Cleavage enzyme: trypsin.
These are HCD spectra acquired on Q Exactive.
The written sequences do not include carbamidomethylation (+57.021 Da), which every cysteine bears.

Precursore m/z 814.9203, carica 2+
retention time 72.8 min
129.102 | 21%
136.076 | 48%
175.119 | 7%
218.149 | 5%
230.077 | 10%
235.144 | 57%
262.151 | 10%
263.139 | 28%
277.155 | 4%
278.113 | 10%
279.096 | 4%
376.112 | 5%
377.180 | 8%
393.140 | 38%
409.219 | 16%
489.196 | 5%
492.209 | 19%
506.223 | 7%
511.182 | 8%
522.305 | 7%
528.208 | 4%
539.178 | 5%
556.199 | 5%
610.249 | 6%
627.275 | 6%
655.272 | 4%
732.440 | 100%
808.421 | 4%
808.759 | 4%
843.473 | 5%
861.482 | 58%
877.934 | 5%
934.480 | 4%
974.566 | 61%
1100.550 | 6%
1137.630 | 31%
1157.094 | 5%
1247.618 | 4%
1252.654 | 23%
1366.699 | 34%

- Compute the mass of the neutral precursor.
  Taking the proton mass 1.00728 off the m/z and then multiplying by 2 gives 1627.826 Da.

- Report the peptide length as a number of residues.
  A total of 13 residues.

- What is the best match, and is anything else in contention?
  VYNDYLEPLLFSR - 99%

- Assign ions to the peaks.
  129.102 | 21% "?"
136.076 | 48% "imm Y"
175.119 | 7% "y1"
218.149 | 5% "?"
230.077 | 10% "int. ND"
235.144 | 57% "a2"
262.151 | 10% "y2"
263.139 | 28% "b2"
277.155 | 4% "int. YL"
278.113 | 10% "int. YN"
279.096 | 4% "int. DY"
376.112 | 5% "?"
377.180 | 8% "b3"
393.140 | 38% "int. YND"
409.219 | 16% "y3"
489.196 | 5% "?"
492.209 | 19% "b4"
506.223 | 7% "int. NDYL"
511.182 | 8% "?"
522.305 | 7% "y4"
528.208 | 4% "?"
539.178 | 5% "?"
556.199 | 5% "int. YNDY"
610.249 | 6% "?"
627.275 | 6% "a5"
655.272 | 4% "b5"
732.440 | 100% "y6"
808.421 | 4% "?"
808.759 | 4% "?"
843.473 | 5% "y7-H2O"
861.482 | 58% "y7"
877.934 | 5% "?"
934.480 | 4% "?"
974.566 | 61% "y8"
1100.550 | 6% "?"
1137.630 | 31% "y9"
1157.094 | 5% "?"
1247.618 | 4% "?"
1252.654 | 23% "y10"
1366.699 | 34% "y11"

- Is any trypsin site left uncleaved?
  No, none.

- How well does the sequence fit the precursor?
  The error is +0.9 ppm, given a calculated m/z of 814.9196.

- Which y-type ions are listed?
  y1, y2, y3, y4, y6, y7, y8, y9, y10 and y11.